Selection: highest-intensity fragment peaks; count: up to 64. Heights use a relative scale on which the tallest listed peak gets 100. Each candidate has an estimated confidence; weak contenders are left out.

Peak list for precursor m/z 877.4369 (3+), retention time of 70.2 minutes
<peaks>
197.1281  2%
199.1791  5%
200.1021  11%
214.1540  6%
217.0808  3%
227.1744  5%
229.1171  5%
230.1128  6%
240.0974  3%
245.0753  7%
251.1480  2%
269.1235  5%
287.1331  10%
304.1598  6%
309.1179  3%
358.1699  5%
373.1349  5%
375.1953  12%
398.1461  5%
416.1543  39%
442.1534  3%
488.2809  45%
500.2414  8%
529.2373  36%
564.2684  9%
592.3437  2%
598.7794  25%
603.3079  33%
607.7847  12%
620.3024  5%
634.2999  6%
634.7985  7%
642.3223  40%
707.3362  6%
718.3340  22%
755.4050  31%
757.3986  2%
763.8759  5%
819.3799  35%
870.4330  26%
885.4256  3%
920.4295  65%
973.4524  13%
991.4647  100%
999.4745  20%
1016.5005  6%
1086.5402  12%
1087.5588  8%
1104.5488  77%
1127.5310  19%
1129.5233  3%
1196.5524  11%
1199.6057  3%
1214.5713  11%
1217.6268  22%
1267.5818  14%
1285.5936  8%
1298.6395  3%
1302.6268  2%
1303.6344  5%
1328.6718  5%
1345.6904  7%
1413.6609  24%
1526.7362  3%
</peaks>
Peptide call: no confident match
Neutral mass: 2629.289 Da

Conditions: The sample originates from Klebsiella pneumoniae. Phosphoproteomics of bacteria using a phosphopeptide enrichment protocol designed to identify over 1000 phosphopeptides from a single bacterial sample, used to define serine/threonine phosphorylation motifs. The sample: extract: phosphopeptide enrichment. Proteolysis was carried out with trypsin. Spectra were acquired on TripleTOF 5600.